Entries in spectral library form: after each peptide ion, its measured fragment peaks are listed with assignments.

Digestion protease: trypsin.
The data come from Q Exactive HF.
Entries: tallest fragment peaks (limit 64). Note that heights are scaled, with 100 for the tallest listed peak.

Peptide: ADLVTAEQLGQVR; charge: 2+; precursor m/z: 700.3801
101.071;2 = immonium Q | 115.087;1 | 120.081;7 | 129.102;7 | 136.075;7 | 141.065;1 | 143.117;2 | 145.097;1 = TA-28 internal | 147.112;2 | 157.097;1 |
157.133;2 | 158.092;2 = y1-17 | 173.092;5 = TA internal | 173.128;4 = VT-28 internal | 175.119;18 = y1 | 185.165;12 = LV-28 internal | 187.071;9 = b2 | 187.107;2 | 199.181;2 | 201.087;2 = AE internal |
201.123;10 = VT internal | 213.159;6 = LV internal | 215.139;2 | 215.155;5 | 229.118;3 = DL internal | 240.098;2 = EQ-18 internal | 249.160;2 | 254.149;6 | 258.109;2 = EQ internal | 263.138;5 |
270.181;2 | 272.160;8 = a3 | 274.187;9 = y2 | 277.155;2 | 286.138;2 | 288.118;4 | 296.196;2 | 300.155;52 = b3 | 302.133;2 = TAE internal | 326.171;2 |
328.185;2 = DLV internal | 329.146;2 = AEQ internal | 341.145;2 | 353.218;4 | 371.229;6 = a4 | 399.222;4 = b4 | 401.201;2 = VTAE internal | 402.245;1 = y3 | 440.214;2 | 454.228;4 |
459.267;28 = y4 | 482.261;4 = b5-18 | 500.271;2 = b5 | 553.297;1 = b6-18 | 571.311;1 = b6 | 572.350;15 = y5 | 811.439;2 = y7-18 | 829.452;28 = y7 | 900.488;35 = y8 | 957.508;2 |
983.523;2 = y9-18 | 984.515;2 = y9-17 | 1001.535;100 = y9 | 1100.607;18 = y10
Conf.: high, 99%

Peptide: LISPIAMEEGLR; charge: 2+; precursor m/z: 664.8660
115.087;5 | 120.081;64 | 129.102;24 | 130.086;7 | 136.075;29 | 147.113;17 | 153.066;5 | 157.097;17 = SP-28 internal | 157.133;7 = IA-28 internal | 169.133;7 |
171.112;6 = GL internal | 173.128;5 = IS-28 internal | 175.119;46 = y1 | 183.149;40 = PI-28 internal | 185.092;27 = SP internal | 185.128;13 = IA internal | 185.165;17 | 186.123;6 | 187.144;5 | 191.117;7 |
197.129;6 | 198.087;27 | 199.180;100 = a2 | 199.190;6 | 201.123;23 = IS internal | 207.112;5 | 211.144;19 = PI internal | 213.087;6 | 213.160;6 | 215.139;13 |
216.098;8 | 227.175;39 = b2 | 229.117;5 | 235.107;5 | 244.093;5 | 262.151;5 | 282.181;7 = PIA internal | 288.202;5 = y2 | 298.176;17 = ISP internal | 314.206;6 = b3 |
315.129;6 | 329.182;8 | 345.224;6 = y3 | 369.212;15 = SPIA internal | 373.256;5 | 399.210;5 | 474.267;15 = y4 | 508.267;37 = y9(2+) | 546.276;5 | 551.782;5 = y10(2+) |
603.308;20 = y5 | 734.347;50 = y6 | 741.499;14 | 765.387;5 | 789.382;7 | 805.386;94 = y7 | 840.495;8 | 888.521;6 | 918.469;34 = y8 | 961.427;18 |
998.596;8 | 1015.522;67 = y9 | 1102.555;94 = y10 | 1351.574;5
Conf.: high, 99%